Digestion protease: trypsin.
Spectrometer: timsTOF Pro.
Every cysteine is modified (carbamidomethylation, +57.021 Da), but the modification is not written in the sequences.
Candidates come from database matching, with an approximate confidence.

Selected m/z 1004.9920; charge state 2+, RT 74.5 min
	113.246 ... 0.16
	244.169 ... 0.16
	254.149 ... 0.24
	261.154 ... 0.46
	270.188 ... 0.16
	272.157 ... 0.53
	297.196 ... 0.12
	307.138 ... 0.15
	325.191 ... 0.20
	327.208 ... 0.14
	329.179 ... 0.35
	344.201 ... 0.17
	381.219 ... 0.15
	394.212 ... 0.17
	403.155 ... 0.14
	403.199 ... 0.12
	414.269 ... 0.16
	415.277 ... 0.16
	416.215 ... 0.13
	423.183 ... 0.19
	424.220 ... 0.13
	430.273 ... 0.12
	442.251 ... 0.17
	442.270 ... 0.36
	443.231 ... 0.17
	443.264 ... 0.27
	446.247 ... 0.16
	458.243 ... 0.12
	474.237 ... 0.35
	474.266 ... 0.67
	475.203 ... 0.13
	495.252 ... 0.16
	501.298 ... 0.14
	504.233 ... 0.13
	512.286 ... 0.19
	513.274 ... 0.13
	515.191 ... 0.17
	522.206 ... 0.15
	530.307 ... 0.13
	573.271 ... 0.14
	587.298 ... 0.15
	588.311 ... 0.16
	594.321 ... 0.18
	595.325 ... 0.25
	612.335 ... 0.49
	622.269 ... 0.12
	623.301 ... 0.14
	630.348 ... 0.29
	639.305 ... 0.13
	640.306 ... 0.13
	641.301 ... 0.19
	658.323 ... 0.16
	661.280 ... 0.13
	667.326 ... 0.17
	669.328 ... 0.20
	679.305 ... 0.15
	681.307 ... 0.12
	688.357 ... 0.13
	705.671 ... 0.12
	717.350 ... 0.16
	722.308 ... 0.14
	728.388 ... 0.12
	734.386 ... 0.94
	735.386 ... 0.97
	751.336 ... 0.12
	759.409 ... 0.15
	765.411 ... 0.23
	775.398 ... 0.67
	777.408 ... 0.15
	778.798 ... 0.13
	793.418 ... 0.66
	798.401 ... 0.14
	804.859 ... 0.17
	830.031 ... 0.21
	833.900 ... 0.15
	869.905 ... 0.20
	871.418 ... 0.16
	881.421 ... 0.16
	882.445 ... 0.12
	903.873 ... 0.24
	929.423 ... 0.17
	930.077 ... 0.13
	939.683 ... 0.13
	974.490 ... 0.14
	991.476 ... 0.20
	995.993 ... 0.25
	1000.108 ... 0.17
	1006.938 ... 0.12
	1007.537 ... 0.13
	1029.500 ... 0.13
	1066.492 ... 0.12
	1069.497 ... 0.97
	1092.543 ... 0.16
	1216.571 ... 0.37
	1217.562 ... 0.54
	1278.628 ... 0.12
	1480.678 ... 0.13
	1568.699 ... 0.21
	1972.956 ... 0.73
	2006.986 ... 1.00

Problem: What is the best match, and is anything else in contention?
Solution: {"AISAVSTYFSTM[Oxidation]PYNVNK": 0.99}

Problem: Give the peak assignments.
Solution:
- y2, 261.15
- y4, 474.27
- y6, 734.39
- y7, 881.42
- y9, 1069.50
- y10, 1216.57
- y12, 1480.68
- y14^2+, 833.90
- b3, 272.16
- b5, 442.27
- b7, 630.35
- b8, 793.42
- y6-17, 717.35
- y11-18^2+, 681.31
- b3-18, 254.15
- b4-18, 325.19
- b7-18, 612.34
- b8-18, 775.40
- a3, 244.17
- a5, 414.27
- a8, 765.41
- p-18^2+, 995.99
- internal-PYNV, 474.24
- internal-M[Oxidation]PYN, 522.21

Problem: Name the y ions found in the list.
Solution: y2, y4, y6, y7, y9, y10, y12 and y14.

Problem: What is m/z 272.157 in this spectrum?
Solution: The peak at m/z 272.157 belongs to b3, i.e. the first 3 residues (AIS), charge 1+.

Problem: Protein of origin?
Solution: Serine hydroxymethyltransferase, mitochondrial (shm2, Q10104), residues 167 to 184.